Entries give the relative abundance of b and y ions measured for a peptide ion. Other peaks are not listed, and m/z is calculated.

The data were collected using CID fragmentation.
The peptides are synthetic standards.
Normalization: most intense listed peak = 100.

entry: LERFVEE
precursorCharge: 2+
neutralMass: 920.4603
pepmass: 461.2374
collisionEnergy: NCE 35
productMz: [148.06, 243.13, 277.10, 323.19, 340.17, 376.17, 387.71, 399.24, 404.70, 523.24, 546.30, 645.37, 679.34, 774.41, 808.38]
rel: [26.0, 24.0, 27.0, 3.0, 6.0, 10.0, 100.0, 9.0, 7.0, 7.0, 5.0, 88.0, 31.0, 100.0, 5.0]
annotation: ["y1", "b2", "y2", "b5^2", "y5^2", "y3", "b6^2", "b3", "y6^2", "y4", "b4", "b5", "y5", "b6", "y6"]

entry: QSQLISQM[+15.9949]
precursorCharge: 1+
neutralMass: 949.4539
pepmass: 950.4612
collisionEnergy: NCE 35
productMz: [294.11, 344.16, 381.14, 457.24, 494.23, 570.32, 607.31, 657.36, 735.37, 785.42]
rel: [2.0, 8.0, 18.0, 26.0, 15.0, 100.0, 12.0, 17.0, 14.0, 35.0]
annotation: ["y2", "b3", "y3", "b4", "y4", "b5", "y5", "b6", "y6", "b7"]

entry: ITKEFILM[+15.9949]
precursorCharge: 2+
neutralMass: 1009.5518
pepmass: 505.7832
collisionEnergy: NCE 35
productMz: [166.05, 215.14, 279.14, 343.23, 392.22, 423.26, 449.24, 472.28, 539.29, 619.34, 668.33, 732.43, 796.43, 845.51, 897.48]
rel: [55.0, 37.5, 80.0, 5.0, 37.5, 7.5, 17.5, 12.5, 10.0, 30.0, 12.5, 77.5, 100.0, 80.0, 37.5]
annotation: ["y1", "b2", "y2", "b3", "y3", "b7^2", "y7^2", "b4", "y4", "b5", "y5", "b6", "y6", "b7", "y7"]

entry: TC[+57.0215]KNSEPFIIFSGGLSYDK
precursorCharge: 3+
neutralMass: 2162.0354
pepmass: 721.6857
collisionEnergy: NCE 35
productMz: [252.62, 262.09, 296.13, 341.67, 360.65, 370.18, 390.18, 409.18, 413.70, 425.20, 482.71, 487.23, 504.22, 512.24, 539.26, 543.78, 591.26, 595.80, 600.32, 625.32, 669.33, 673.85, 682.34, 712.85, 739.36, 741.36, 769.87, 786.90, 817.35, 826.39, 830.42, 869.93, 887.44, 951.49, 964.42, 973.46, 1008.97, 1077.50, 1086.55, 1190.59, 1199.63, 1337.66, 1346.70]
rel: [6.0, 9.0, 3.0, 4.0, 1.0, 3.0, 6.0, 5.0, 3.0, 25.0, 6.0, 7.0, 4.0, 49.0, 62.0, 15.0, 12.0, 90.0, 9.0, 15.0, 59.0, 6.0, 38.0, 90.0, 72.0, 23.0, 12.0, 6.0, 16.0, 100.0, 4.0, 35.0, 10.0, 49.0, 13.0, 70.0, 17.0, 17.0, 35.0, 6.0, 12.0, 1.0, 1.0]
annotation: ["b4^2", "b2", "b5^2", "y6^2", "b6^2", "y7^2", "b3", "b7^2", "y8^2", "y3", "b8^2", "y9^2", "b4", "y4", "b9^2", "y10^2", "b5", "b10^2", "y11^2", "y5", "b11^2", "y12^2", "y6", "b12^2", "y7", "b13^2", "b14^2", "y14^2", "b7", "y8", "y15^2", "b16^2", "y16^2", "y17^2", "b8", "y9", "b18^2", "b9", "y10", "b10", "y11", "b11", "y12"]

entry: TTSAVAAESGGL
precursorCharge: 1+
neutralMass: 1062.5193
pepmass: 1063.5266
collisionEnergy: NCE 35
productMz: [333.18, 460.24, 462.22, 531.28, 533.26, 602.31, 604.29, 703.36, 731.36, 774.40, 818.39, 861.43, 875.41, 932.43]
rel: [2.4, 4.7, 3.5, 11.8, 23.5, 25.9, 50.6, 21.2, 58.8, 11.8, 50.6, 30.6, 49.4, 100.0]
annotation: ["y4", "b5", "y5", "b6", "y6", "b7", "y7", "y8", "b8", "y9", "b9", "y10", "b10", "b11"]

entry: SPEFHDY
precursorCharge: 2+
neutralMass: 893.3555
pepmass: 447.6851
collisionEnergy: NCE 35
productMz: [182.08, 185.09, 297.11, 314.13, 355.64, 357.15, 404.17, 434.17, 581.24, 598.26, 710.28, 713.29, 807.33]
rel: [11.0, 13.0, 9.0, 7.0, 1.0, 13.0, 100.0, 6.0, 19.0, 7.0, 33.0, 12.0, 4.0]
annotation: ["y1", "b2", "y2", "b3", "y5^2", "b6^2", "y6^2", "y3", "y4", "b5", "y5", "b6", "y6"]

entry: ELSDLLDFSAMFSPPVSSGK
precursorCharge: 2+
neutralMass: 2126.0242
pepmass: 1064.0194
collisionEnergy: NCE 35
productMz: [378.20, 445.19, 558.28, 574.32, 671.36, 758.40, 786.39, 841.93, 899.44, 905.47, 933.46, 942.96, 1020.49, 1036.51, 1091.53, 1107.55, 1194.58, 1222.57, 1341.65, 1369.63, 1456.67, 1553.72, 1569.76, 1749.84, 1836.87, 1923.90]
rel: [7.0, 2.0, 5.0, 6.0, 100.0, 45.0, 12.0, 1.0, 1.0, 35.0, 17.0, 4.0, 18.0, 32.0, 17.0, 24.0, 24.0, 18.0, 23.0, 19.0, 71.0, 2.0, 8.0, 12.0, 1.0, 2.0]
annotation: ["y4", "b4", "b5", "y6", "b6", "y8", "b7", "y16^2", "y17^2", "y9", "b8", "y18^2", "b9", "y10", "b10", "y11", "y12", "b11", "y13", "b12", "b13", "b14", "y15", "b16", "b17", "b18"]

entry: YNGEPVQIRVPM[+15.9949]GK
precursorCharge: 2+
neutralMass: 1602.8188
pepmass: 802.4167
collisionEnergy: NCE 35
productMz: [278.11, 335.14, 351.17, 448.22, 464.18, 472.77, 522.31, 529.27, 547.29, 561.23, 570.83, 635.35, 660.30, 663.86, 703.39, 720.89, 729.36, 788.36, 816.48, 901.44, 944.53, 1043.60, 1057.54, 1140.66, 1156.61, 1326.72, 1400.70, 1457.72]
rel: [8.1, 8.1, 2.7, 21.6, 16.2, 5.4, 2.7, 5.4, 8.1, 5.4, 62.2, 10.8, 5.4, 32.4, 35.1, 16.2, 10.8, 10.8, 18.9, 10.8, 27.0, 8.1, 16.2, 100.0, 45.9, 5.4, 2.7, 2.7]
annotation: ["b2", "b3", "y3", "y4", "b4", "y8^2", "y9^2", "b9^2", "y5", "b5", "y10^2", "y11^2", "b6", "y12^2", "y6", "y13^2", "b13^2", "b7", "y7", "b8", "y8", "y9", "b9", "y10", "b10", "y12", "b12", "b13"]

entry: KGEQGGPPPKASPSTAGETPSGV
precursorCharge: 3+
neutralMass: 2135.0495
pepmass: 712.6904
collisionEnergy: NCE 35
productMz: [359.19, 460.24, 488.76, 524.28, 567.80, 646.30, 659.84, 745.88, 774.39, 838.92, 889.44, 981.48, 1002.47, 1009.99]
rel: [17.0, 8.0, 1.0, 2.0, 4.0, 3.0, 1.0, 10.0, 2.0, 27.0, 100.0, 12.0, 2.0, 13.0]
annotation: ["y4", "y5", "b10^2", "b11^2", "b12^2", "y7", "b14^2", "b16^2", "b17^2", "b18^2", "b19^2", "b21^2", "y11", "b22^2"]

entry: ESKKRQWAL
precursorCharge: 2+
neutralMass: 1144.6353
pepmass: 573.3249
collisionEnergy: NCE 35
productMz: [203.14, 345.18, 389.22, 401.24, 465.29, 472.26, 473.27, 507.78, 508.80, 517.28, 629.37, 673.38, 757.43, 801.47, 943.51, 1014.55]
rel: [1.5, 3.0, 4.5, 34.8, 37.9, 19.7, 3.0, 100.0, 83.3, 36.4, 6.1, 27.3, 7.6, 28.8, 1.5, 3.0]
annotation: ["y2", "b3", "y3", "y6^2", "y7^2", "b7^2", "b4", "b8^2", "y8^2", "y4", "b5", "y5", "b6", "y6", "b7", "b8"]

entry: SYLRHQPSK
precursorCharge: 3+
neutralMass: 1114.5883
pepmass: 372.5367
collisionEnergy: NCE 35
productMz: [147.11, 234.14, 251.10, 260.65, 298.66, 329.18, 331.20, 364.19, 393.21, 433.25, 441.73, 459.26, 485.25, 514.79, 520.29, 657.35]
rel: [3.0, 2.0, 9.0, 1.0, 2.0, 11.0, 15.0, 8.0, 13.0, 100.0, 3.0, 3.0, 8.0, 10.0, 3.0, 6.0]
annotation: ["y1", "y2", "b2", "b4^2", "y5^2", "b5^2", "y3", "b3", "b6^2", "y7^2", "b7^2", "y4", "b8^2", "y8^2", "b4", "b5"]

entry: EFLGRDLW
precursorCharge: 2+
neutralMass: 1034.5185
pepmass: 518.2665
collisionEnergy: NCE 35
productMz: [205.10, 277.12, 318.18, 380.21, 390.20, 416.22, 433.21, 447.22, 453.75, 589.31, 646.33, 718.35, 759.41, 831.44]
rel: [95.9, 20.4, 22.4, 49.0, 8.2, 6.1, 10.2, 4.1, 6.1, 10.2, 100.0, 4.1, 24.5, 28.6]
annotation: ["y1", "b2", "y2", "y6^2", "b3", "b7^2", "y3", "b4", "y7^2", "y4", "y5", "b6", "y6", "b7"]